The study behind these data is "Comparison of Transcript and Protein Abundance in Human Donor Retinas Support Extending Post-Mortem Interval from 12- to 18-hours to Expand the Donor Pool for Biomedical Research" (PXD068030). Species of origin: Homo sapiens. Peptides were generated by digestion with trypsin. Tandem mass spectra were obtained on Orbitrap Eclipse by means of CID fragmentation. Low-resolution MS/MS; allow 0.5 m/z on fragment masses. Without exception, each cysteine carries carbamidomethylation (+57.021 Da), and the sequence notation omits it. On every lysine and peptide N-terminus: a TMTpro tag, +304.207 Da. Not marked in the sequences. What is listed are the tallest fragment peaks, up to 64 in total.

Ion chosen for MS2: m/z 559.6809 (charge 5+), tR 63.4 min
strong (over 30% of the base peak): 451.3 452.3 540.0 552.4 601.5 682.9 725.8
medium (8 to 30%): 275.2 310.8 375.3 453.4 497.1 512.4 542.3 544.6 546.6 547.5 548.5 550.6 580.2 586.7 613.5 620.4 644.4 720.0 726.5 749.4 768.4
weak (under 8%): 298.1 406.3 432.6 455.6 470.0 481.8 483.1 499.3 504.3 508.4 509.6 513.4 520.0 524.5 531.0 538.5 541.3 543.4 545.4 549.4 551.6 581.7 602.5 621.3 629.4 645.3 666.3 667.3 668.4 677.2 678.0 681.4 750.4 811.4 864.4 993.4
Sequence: FPAEDEFPDLSAHNNHM[Oxidation]AK, secure, 98%
Modified residues: oxidation on M17; Chemical formula: C111[13C]14H186N28[15N]4O38S; Mass error: +0.1 ppm; Backbone bonds with an ion: 8 of 18; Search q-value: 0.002; Organism: Homo sapiens; Precursor neutral mass: 2793.368 Da; Stretches of unproven order: P8-A18
Peaks accounted for: y1 451.3 | y12+++ 552.4 | y13+++ 601.5 | y14+++ 644.4 | y15+++ 682.9 | y16+++ 725.8 | b1 452.3 | b2++ 275.2 | b3 620.4 | b3++ 310.8 | b4 749.4 | b4++ 375.3 | b5 864.4 | b6 993.4 | y2-H2O 504.3 | b1 isotope 453.4 | b3 isotope 621.3 | b4 isotope 750.4